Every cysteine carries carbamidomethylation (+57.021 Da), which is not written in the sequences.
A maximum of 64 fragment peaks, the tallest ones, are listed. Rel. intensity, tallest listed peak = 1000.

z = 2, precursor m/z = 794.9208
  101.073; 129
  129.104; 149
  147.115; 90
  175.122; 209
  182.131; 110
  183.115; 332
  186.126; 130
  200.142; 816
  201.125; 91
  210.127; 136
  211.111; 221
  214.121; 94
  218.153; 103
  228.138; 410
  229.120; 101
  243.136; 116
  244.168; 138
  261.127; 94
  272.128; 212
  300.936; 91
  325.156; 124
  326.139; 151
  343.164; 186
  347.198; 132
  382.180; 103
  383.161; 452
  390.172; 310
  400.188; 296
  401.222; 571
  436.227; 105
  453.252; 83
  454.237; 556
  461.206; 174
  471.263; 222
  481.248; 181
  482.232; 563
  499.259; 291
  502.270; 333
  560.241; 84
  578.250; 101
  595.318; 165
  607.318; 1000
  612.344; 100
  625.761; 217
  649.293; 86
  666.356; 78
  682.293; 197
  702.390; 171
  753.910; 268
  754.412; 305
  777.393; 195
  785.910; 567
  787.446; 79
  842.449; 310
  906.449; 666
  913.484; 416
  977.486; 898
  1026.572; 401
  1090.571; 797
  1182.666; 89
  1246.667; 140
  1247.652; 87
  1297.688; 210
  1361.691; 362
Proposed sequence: QVDGVIAGM(ox)SITPER, strong
Modifications: oxidation on M9
Formula: C66H113N19O24S
Calculated mass: 1587.7927 Da
Precursor mass error: +21.6 ppm
Explained intensity: 68%
Bonds covered: 10 of 14
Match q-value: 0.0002
From protein: Glutamine ABC transporter substrate-binding protein GlnH (BTBSAS_90038, A0A1D2L6T5)
Protein positions: 91-105
Protein's organism: Brochothrix thermosphacta
Order not fixed by the main ion series: Q1-V2, G8-M9, S10-I11, P13-E14
Peaks accounted for: a1 (101.073), y1 (175.122), int. SI-H2O (183.115), a2 (200.142), int. SI (201.125), b2-H2O (210.127), b2-NH3 (211.111), b2 (228.138), int. VDG (272.128), b3-H2O (325.156), b3-NH3 (326.139), b3 (343.164), b4-H2O (382.180), b4-NH3 (383.161), b4 (400.188), y3 (401.222), a5 (471.263), b5-H2O (481.248), b5-NH3 (482.232), b5 (499.259), y4 (502.270), b6 (612.344), b7-NH3 (666.356), y6 (702.390), parent-H2O(2+) (785.910), y8-CH4SO (842.449), y8 (906.449), y9-CH4SO (913.484), y9 (977.486), y10-CH4SO (1026.572), y10 (1090.571), y12-CH4SO (1182.666), y12 (1246.667), y13-CH4SO (1297.688), y13 (1361.691)

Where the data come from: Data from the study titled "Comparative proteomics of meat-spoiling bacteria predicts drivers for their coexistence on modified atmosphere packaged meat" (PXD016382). Experimental condition: material: bacterial cells; medium: meat simulation medium; time: exponential growth phase. Digestion of the proteins employed trypsin. Data were collected with HCD fragmentation on Q Exactive HF-X.